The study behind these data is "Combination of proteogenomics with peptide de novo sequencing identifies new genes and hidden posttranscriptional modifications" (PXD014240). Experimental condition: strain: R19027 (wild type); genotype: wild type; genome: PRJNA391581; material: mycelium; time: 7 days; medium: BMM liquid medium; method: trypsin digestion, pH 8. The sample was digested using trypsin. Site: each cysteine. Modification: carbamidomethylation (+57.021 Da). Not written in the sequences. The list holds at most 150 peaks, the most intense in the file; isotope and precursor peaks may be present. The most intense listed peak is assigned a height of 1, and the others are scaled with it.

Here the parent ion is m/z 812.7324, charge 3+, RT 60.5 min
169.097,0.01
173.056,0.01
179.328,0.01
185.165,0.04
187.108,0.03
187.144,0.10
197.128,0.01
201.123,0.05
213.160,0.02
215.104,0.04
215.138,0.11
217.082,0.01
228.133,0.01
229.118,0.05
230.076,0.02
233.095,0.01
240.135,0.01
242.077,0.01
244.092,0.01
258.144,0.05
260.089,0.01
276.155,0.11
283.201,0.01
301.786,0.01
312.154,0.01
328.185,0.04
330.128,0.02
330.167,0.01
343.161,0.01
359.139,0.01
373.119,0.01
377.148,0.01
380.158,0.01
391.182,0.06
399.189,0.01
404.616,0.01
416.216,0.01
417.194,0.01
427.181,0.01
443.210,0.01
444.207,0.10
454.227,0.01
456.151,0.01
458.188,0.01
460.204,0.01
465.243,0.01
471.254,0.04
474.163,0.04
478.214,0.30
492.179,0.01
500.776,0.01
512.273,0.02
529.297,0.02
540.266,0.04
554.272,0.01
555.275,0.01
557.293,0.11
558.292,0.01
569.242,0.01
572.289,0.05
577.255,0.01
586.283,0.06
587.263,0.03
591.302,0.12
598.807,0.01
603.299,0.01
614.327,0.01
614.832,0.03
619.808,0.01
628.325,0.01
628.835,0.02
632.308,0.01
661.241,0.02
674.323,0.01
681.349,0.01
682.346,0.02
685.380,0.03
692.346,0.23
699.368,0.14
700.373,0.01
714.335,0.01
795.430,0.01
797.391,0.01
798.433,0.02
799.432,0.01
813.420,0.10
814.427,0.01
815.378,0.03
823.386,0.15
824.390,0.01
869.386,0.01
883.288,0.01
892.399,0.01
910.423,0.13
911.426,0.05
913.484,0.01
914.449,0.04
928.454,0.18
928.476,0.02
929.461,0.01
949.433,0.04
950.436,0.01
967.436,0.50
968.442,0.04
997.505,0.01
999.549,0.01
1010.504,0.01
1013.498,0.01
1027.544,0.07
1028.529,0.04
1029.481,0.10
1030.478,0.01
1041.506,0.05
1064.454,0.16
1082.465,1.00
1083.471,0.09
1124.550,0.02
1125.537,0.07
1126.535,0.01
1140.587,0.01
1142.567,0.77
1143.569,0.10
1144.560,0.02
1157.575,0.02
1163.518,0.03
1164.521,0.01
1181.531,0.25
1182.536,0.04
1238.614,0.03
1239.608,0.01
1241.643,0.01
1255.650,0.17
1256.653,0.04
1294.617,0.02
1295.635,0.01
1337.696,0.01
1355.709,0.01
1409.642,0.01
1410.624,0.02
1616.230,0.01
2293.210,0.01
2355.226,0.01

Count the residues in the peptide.
Number of residues: 22.

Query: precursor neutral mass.
Applying (m/z − 1.00728) × 3 yields 2435.175 Da.

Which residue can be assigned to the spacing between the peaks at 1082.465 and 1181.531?
Gap 99.066: valine (V), residue mass 99.068.

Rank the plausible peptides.
1. ITDNLKQDVDLVDGSMTISDEK, probability 0.99

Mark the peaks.
276.155 = y2, 391.182 = y3, 478.214 = y4, 591.302 = y5, 692.346 = y6, 823.386 = y7, 910.423 = y8, 967.436 = y9, 1082.465 = y10, 1181.531 = y11, 1294.617 = y12, 1409.642 = y13, 215.138 = b2, 330.167 = b3, 444.207 = b4, 557.293 = b5, 685.380 = b6, 928.476 = b8, 1027.544 = b9, 1142.567 = b10, 1255.650 = b11, 628.325 = b11++, 258.144 = y2-H2O, 460.204 = y4-H2O, 892.399 = y8-H2O, 949.433 = y9-H2O, 1064.454 = y10-H2O, 1163.518 = y11-H2O, 197.128 = b2-H2O, 312.154 = b3-H2O, 427.181 = b4-NH3, 540.266 = b5-NH3, 795.430 = b7-H2O, 1010.504 = b9-NH3, 1124.550 = b10-H2O, 1125.537 = b10-NH3, 1238.614 = b11-NH3, 1337.696 = b12-NH3, 914.449 = b17-H2O++, 187.144 = a2, 416.216 = a4, 529.297 = a5, 999.549 = a9, 173.056 = internal DG, 185.165 = internal LV-CO, 187.108 = internal DV-CO, 201.123 = internal IS, 213.160 = internal LV, 215.104 = internal DV, 217.082 = internal TD, 228.133 = internal NL, 229.118 = internal DL, 230.076 = internal DN, 233.095 = internal MT, 242.077 = internal DGS-H2O, 244.092 = internal QD, 260.089 = internal DGS, 328.185 = internal VDL, 330.128 = internal DVD, 343.161 = internal DNL, 377.148 = internal GSMT, 443.210 = internal DVDL, 458.188 = internal QDVD, 471.254 = internal DNLK, 558.292 = b5 iso1, 824.390 = y7 iso1, 911.426 = y8 iso1, 950.436 = y9-H2O iso1, 968.442 = y9 iso1, 1083.471 = y10 iso1, 1126.535 = b10-NH3 iso1, 1143.569 = b10 iso1, 1164.521 = y11-H2O iso1, 1182.536 = y11 iso1, 1239.608 = b11-NH3 iso1, 1256.653 = b11 iso1

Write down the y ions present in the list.
y2, y3, y4, y5, y6, y7, y8, y9, y10, y11, y12 and y13.

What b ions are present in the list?
b2, b3, b4, b5, b6, b8, b9, b10 and b11.

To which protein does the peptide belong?
Cysteine synthase 1 (SMACR_02214, A0A8S8ZU07), residues 336 to 357.

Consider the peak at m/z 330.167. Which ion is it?
The peak at m/z 330.167 is b3: the first 3 residues (ITD), charge 1+.